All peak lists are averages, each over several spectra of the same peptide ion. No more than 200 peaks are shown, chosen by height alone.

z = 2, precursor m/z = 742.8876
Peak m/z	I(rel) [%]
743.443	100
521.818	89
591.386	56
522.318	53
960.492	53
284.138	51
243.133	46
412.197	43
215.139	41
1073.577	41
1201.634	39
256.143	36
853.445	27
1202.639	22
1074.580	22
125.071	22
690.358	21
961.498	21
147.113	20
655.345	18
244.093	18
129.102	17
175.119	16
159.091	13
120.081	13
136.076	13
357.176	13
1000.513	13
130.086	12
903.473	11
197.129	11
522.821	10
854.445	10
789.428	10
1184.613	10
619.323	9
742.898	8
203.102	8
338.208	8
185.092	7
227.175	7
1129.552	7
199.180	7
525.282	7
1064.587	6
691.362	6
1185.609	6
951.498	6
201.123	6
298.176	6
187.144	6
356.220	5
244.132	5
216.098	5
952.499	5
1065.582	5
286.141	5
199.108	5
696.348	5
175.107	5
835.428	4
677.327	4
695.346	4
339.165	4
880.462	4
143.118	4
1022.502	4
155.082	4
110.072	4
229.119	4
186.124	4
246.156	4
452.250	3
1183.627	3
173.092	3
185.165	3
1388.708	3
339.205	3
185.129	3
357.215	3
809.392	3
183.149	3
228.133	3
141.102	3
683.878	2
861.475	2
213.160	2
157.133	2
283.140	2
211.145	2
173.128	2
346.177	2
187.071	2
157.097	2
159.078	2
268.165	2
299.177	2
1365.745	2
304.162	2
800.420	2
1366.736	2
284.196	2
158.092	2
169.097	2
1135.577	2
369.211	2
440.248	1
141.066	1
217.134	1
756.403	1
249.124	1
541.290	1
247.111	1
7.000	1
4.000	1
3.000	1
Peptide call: PWQLGNVAAMLER (very strong)
Mods: none | Chemical formula: C66H105N19O18S | Calculated mass: 1483.7606 Da | Explained intensity: 35% | Bonds covered: 9 of 12 | Protein match: DNA gyrase subunit A (gyrA, P0AES4) | Species: Escherichia coli
Interpreted peaks: 158.092 y1-NH3, 159.091 imm W, 175.119 y1, 256.143 a2, 284.138 b2, 304.162 y2, 412.197 b3, 525.282 b4, 619.323 y5, 690.358 y6, 691.362 y6 isotope, 696.348 b6, 742.898 parent++, 789.428 y7, 903.473 y8, 960.492 y9, 961.498 y9 isotope, 1073.577 y10, 1074.580 y10 isotope, 1183.627 y11-H2O, 1184.613 y11-NH3, 1185.609 y11-NH3 isotope, 1201.634 y11, 1202.639 y11 isotope

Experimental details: The biological source of the sample is Escherichia coli. How were the ions fragmented? By HCD.